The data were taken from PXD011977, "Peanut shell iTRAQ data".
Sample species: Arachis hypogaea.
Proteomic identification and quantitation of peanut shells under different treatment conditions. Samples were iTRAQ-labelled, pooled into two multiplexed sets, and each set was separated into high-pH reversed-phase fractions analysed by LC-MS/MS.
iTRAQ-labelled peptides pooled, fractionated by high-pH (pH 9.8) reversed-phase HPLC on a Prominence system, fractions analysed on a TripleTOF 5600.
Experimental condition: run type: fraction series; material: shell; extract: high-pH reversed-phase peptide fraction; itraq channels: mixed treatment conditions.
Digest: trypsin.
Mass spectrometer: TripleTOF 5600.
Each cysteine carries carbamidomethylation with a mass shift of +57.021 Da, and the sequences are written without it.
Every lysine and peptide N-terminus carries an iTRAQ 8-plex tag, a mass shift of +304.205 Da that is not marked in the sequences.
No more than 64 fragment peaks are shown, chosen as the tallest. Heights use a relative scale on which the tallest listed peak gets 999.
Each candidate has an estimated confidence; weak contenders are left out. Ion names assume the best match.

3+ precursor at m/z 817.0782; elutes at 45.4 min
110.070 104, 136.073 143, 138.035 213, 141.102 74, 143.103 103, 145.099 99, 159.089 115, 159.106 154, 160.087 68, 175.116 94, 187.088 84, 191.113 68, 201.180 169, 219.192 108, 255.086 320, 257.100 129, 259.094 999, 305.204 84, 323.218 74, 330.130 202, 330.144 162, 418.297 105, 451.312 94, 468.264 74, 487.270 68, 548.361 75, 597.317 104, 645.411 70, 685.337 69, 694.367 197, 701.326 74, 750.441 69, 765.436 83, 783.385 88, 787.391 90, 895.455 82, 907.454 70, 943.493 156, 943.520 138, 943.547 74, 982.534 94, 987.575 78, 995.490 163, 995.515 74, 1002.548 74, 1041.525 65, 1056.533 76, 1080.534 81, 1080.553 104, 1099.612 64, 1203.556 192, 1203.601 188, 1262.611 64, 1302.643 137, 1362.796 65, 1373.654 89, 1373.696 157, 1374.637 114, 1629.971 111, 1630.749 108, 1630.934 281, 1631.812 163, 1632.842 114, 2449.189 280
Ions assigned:
y1 +R	175.12
y5	487.27
y8 +SNV	787.39
y10 +GV	943.49
y11 +H	1080.55
b2 +YE	597.32
b3 +W	783.39
imm H	110.07
imm Y	136.07
imm W	159.09
Matches:
  YEWWSEALHGVSNVGPGTR, probable
PTMs: only the fixed ones
Elemental formula: C104[13C]7H161N30[15N]O32
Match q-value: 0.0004
Observed mass: 2448.213 Da